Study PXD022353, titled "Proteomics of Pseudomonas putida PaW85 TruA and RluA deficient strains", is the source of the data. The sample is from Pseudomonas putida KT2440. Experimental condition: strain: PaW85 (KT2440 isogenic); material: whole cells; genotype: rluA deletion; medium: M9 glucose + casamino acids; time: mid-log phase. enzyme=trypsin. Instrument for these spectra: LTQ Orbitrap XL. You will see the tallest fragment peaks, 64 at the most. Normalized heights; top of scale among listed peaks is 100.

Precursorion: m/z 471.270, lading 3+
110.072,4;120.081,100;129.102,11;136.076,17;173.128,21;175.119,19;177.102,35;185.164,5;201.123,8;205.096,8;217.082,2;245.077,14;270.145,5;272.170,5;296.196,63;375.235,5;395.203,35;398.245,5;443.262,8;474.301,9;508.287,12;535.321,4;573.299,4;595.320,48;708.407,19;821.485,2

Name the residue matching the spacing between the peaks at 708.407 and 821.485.
The gap amounts to 113.078; the matching residue is leucine or isoleucine (L/I) at residue mass 113.084.

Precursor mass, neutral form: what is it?
It comes to 1410.788 Da, via (m/z − 1.00728) × 3.

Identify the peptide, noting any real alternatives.
GFTSVVILSLGYR [probable] or GFTSVVLLSLGYR [outside chance]
The I/L forms fit the peaks equally well.

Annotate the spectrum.
175.12 (y1); 395.20 (y3); 508.29 (y4); 595.32 (y5); 708.41 (y6); 821.49 (y7); 205.10 (b2); 573.30 (b6-18); 177.10 (a2); 173.13 (int. LS-28); 201.12 (int. LS); 120.08 (immonium F); 136.08 (immonium Y)

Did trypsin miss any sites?
There are none.